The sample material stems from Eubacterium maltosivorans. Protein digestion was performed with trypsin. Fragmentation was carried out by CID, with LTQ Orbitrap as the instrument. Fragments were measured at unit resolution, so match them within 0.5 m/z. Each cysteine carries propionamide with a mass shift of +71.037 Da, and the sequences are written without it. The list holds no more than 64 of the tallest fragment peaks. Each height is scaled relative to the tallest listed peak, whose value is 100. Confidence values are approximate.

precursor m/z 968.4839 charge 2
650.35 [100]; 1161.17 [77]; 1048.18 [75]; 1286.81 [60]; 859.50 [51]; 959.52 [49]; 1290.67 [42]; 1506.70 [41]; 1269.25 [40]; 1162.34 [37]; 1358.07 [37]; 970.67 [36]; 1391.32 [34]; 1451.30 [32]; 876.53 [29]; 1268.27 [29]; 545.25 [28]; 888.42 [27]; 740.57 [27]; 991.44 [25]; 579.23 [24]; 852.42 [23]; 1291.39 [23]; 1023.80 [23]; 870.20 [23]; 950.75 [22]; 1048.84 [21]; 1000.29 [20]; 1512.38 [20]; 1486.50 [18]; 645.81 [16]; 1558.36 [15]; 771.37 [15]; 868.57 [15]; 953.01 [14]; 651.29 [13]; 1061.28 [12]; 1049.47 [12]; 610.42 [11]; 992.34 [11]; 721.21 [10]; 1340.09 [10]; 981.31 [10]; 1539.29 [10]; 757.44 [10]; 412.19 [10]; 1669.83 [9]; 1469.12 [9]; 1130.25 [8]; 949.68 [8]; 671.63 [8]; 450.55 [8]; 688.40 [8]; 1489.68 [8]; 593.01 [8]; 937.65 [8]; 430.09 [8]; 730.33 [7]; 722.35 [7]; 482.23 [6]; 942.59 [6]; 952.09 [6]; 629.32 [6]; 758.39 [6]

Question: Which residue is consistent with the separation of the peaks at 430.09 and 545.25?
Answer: The two peaks differ by 115.16; this matches aspartate (D), residue mass 115.03.

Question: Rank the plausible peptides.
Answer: SISAADTEIGDLIAEAMTK
Reliability: 99%

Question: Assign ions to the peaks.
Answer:
412.19 → b5-18
430.09 → b5
545.25 → b6
579.23 → y5
629.32 → b7-17
645.81 → y12^2
650.35 → y6
651.29 → y6 isotope
757.44 → b8-18
758.39 → b8-18 isotope
859.50 → y8-17 or y17-18^2
868.57 → y17^2
876.53 → y8
888.42 → b9
959.52 → precursor-18^2
991.44 → y9
992.34 → y9 isotope
1286.81 → b13
1290.67 → y12
1489.68 → y14-17
1506.70 → y14

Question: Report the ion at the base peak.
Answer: It is y6 at m/z 650.35: the last 6 residues (AEAMTK), charge 1+.